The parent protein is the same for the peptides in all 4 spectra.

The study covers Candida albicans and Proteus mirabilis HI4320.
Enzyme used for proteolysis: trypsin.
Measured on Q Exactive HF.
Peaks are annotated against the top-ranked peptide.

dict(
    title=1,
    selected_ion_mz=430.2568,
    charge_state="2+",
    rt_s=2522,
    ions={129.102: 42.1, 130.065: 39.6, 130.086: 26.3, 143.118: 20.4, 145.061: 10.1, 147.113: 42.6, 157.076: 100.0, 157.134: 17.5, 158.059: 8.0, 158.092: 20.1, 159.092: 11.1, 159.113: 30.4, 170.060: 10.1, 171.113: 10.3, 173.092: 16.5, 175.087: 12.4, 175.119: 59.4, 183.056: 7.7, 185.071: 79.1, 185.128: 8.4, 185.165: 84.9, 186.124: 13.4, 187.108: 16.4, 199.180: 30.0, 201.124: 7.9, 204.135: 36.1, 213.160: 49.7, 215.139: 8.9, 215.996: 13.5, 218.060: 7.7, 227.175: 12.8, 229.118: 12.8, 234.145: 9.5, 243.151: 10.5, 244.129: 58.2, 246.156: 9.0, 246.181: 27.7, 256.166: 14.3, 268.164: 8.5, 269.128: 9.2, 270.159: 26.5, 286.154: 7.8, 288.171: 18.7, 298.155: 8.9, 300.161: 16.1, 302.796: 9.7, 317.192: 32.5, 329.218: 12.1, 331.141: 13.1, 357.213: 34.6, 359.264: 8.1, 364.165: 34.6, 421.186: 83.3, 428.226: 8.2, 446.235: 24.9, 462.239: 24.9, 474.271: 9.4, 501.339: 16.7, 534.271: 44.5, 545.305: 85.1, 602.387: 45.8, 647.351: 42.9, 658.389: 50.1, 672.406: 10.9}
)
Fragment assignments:
- y1 +K, 147.113
- y2 +G, 204.135
- y3 +C[Carbamidomethyl], 364.165
- y4 +G, 421.186
- y5 +I, 534.271
- y6 +L, 647.351
- b2 +VL, 213.160
- y1-H2O, 129.102
- y1-NH3, 130.086
- y2-H2O, 186.124
- y2-NH3, 187.108
- a2, 185.165
- int IGC[Carbamidomethyl], 331.141
Top candidate: VLLIGC[Carbamidomethyl]GK [confident, 99%]

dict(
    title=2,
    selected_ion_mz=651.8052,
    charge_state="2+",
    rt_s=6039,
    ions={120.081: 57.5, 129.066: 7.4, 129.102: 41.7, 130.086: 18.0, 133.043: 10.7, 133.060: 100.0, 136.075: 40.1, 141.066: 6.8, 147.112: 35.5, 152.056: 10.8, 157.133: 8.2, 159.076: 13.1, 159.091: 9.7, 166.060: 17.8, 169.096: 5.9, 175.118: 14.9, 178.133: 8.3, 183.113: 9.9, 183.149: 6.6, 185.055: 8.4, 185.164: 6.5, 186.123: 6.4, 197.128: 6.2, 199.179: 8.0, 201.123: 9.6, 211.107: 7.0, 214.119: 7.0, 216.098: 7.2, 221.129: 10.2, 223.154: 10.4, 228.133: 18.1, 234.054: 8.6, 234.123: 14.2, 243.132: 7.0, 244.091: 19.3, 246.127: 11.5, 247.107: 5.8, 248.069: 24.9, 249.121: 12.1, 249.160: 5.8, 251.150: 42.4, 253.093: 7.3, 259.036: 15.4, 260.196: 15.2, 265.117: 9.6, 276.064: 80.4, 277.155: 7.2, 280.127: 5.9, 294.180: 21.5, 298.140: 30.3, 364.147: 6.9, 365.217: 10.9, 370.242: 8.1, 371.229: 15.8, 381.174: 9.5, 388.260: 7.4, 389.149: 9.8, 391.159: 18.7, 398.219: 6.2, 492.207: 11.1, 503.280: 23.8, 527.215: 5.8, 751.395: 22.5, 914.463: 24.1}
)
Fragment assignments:
- y1 +K, 147.112
- y2 +L, 260.196
- y3 +Q, 388.260
- y4 +D, 503.280
- y6 +TF, 751.395
- y7 +Y, 914.463
- b2 +DC[Carbamidomethyl], 276.064
- b3 +L, 389.149
- y1-H2O, 129.102
- y1-NH3, 130.086
- y3-H2O, 370.242
- y3-NH3, 371.229
- a2, 248.069
- int TFD, 364.147
- int FDQ, 391.159
- int TFDQ, 492.207
- int YTFD, 527.215
- imm F, 120.081
- imm C(cam), 133.043
- imm Y, 136.075
Top candidate: DC[Carbamidomethyl]LYTFDQLK [confident, 99%]

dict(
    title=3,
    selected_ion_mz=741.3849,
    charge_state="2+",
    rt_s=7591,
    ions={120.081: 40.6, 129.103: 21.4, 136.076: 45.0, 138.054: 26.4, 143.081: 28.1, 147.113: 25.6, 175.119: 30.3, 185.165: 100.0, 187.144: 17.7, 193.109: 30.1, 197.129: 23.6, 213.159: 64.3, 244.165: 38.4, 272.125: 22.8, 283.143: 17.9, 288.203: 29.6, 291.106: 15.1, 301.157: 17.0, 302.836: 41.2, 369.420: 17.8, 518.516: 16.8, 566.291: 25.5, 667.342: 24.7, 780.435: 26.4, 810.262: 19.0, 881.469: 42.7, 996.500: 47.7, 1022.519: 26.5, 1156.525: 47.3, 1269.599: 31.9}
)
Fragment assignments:
- y1 +R, 175.119
- y4 +YVE, 566.291
- y5 +T, 667.342
- y6 +L, 780.435
- y7 +T, 881.469
- y8 +D, 996.500
- y9 +C[Carbamidomethyl], 1156.525
- y10 +L, 1269.599
- b2 +LV, 213.159
- a2, 185.165
- imm Y, 136.076
Top candidate: LVLC[Carbamidomethyl]DTLTYVER [confident, 99%]

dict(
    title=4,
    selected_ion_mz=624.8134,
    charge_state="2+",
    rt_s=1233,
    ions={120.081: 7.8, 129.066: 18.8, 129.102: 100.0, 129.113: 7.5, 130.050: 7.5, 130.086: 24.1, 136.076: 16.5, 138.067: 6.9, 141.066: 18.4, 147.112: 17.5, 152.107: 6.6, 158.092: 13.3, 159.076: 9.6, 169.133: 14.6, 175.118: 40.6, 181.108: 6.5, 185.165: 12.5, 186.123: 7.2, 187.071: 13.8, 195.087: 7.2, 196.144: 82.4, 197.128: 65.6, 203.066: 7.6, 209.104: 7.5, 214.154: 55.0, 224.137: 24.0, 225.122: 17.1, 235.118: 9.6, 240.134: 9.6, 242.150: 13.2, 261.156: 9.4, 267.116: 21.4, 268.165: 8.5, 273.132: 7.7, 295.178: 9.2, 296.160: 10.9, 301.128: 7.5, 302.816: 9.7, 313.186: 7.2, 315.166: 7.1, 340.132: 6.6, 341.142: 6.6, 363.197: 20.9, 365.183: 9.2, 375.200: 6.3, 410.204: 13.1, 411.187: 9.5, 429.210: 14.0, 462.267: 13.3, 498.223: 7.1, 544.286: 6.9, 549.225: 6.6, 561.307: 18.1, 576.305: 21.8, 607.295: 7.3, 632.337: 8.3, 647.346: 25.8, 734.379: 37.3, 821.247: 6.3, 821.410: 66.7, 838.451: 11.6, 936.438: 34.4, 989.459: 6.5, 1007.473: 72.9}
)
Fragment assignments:
- y1 +R, 175.118
- y3 +ST, 363.197
- y4 +V, 462.267
- y5 +N, 576.305
- y6 +A, 647.346
- y7 +S, 734.379
- y8 +S, 821.410
- y9 +D, 936.438
- y10 +A, 1007.473
- b2 +QL, 242.150
- b3 +A, 313.186
- y1-NH3, 158.092
- y10-H2O, 989.459
- b2-H2O, 224.137
- b2-NH3, 225.122
- b3-H2O, 295.178
- b3-NH3, 296.160
- b4-H2O, 410.204
- b4-NH3, 411.187
- b5-NH3, 498.223
- a2, 214.154
- int SA-H2O, 141.066
- int SA, 159.076
- int AD, 187.071
- int DS, 203.066
- imm R, 129.113
Top candidate: QLADSSANVSTR [confident, 99%]

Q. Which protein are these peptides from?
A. Probable cytosol aminopeptidase (pepA, B4F2N1, Proteus mirabilis).

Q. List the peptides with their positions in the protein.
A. VLLIGCGK (73-80), DCLYTFDQLK (135-144), QLADSSANVSTR (209-220), LVLCDTLTYVER (356-367).

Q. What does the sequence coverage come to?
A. Coverage 8% (42/502 residues).